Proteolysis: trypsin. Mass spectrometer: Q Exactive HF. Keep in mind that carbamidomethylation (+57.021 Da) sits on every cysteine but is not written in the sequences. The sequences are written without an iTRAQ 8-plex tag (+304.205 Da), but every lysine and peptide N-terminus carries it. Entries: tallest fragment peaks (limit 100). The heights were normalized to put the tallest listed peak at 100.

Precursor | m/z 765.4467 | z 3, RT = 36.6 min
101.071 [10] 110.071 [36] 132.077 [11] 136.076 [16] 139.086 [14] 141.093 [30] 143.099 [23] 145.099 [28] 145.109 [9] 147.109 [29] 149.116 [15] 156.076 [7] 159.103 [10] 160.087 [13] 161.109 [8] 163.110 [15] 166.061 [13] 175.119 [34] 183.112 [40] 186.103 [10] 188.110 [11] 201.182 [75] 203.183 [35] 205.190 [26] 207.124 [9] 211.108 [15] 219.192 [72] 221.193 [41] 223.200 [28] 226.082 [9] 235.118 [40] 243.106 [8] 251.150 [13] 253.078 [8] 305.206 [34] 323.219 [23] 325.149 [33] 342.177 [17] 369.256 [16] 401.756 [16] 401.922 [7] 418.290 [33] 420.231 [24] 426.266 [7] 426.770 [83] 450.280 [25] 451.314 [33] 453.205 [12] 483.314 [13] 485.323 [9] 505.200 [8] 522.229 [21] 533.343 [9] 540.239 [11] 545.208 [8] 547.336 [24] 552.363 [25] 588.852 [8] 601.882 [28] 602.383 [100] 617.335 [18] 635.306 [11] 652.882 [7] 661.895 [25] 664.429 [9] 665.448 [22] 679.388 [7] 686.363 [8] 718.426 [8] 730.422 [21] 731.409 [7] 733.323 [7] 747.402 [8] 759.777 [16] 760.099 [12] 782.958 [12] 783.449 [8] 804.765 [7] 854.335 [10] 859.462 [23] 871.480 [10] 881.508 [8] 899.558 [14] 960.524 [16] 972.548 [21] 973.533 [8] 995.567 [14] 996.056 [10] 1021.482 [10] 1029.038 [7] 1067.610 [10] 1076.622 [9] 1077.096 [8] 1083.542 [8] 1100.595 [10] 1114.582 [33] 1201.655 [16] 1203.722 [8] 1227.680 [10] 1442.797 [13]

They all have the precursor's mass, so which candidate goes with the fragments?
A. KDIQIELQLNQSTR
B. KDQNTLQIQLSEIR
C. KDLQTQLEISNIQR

Final answer: C, KDLQTQLEISNIQR. How many b and y ions does each candidate match? 7 for A, 4 for B and 15 for C.

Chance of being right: 0.99
Matched peaks: 175.119 is y1+, 617.335 is y5+, 730.422 is y6+, 859.462 is y7+, 972.548 is y8+, 1100.595 is y9+, 1201.655 is y10+, 1442.797 is y12+, 369.256 is b1++, 426.770 is b2++, 483.314 is b3++, 547.336 is b4++, 661.895 is b6++, 718.426 is b7++, 782.958 is b8++, 588.852 is b5-H2O++, 652.882 is b6-H2O++, 759.777 is p-NH3+++, 101.071 is immonium Q